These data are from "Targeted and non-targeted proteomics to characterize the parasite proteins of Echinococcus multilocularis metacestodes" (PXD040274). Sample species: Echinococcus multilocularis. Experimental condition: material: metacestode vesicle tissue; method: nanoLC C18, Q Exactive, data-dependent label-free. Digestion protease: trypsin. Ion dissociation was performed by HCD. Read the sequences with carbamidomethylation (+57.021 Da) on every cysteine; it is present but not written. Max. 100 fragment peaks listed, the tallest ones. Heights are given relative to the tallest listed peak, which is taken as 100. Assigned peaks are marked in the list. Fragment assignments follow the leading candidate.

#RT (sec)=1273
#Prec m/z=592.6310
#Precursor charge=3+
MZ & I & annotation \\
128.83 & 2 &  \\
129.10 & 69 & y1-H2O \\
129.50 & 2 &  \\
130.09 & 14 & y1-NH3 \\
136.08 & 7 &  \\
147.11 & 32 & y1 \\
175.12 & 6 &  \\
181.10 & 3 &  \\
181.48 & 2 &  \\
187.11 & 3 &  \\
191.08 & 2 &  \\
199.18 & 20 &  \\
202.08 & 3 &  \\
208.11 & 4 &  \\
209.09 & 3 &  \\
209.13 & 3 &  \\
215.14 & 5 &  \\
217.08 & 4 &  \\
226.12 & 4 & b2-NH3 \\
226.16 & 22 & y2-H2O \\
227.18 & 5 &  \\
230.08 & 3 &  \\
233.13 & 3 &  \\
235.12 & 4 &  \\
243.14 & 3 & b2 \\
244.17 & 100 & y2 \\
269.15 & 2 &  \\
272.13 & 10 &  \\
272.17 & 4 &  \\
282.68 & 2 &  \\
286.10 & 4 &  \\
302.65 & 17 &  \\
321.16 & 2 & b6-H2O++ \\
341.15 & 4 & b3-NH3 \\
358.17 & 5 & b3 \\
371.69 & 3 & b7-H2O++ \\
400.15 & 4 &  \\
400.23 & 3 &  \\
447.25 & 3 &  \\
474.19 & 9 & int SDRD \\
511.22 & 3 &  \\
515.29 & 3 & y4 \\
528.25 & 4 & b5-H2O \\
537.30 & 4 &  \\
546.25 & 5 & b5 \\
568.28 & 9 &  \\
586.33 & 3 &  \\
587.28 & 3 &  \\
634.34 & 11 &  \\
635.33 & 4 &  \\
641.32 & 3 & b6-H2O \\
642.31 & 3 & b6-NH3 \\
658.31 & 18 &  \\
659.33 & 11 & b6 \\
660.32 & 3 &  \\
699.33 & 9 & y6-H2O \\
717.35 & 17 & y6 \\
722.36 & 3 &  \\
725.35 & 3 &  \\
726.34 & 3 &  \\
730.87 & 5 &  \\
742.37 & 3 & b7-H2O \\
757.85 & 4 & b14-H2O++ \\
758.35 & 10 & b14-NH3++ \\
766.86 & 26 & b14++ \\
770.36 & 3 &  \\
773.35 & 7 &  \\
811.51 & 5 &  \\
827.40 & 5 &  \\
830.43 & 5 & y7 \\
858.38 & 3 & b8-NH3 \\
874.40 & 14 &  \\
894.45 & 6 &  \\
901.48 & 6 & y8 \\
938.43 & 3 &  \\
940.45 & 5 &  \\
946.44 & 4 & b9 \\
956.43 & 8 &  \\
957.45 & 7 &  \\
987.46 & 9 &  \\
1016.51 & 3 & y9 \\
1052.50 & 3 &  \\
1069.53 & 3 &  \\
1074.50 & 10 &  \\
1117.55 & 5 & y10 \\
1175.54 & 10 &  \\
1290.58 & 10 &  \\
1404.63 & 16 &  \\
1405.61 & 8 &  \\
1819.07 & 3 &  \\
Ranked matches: {"KNDTSITDAISDRDPK": "99%"}
Modified residues: none
Molecular formula: C72H122N22O30
Calculated monoisotopic mass: 1774.8697 Da
Precursor error: +0.8 ppm
Explained intensity: 53%
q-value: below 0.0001
Species: Echinococcus multilocularis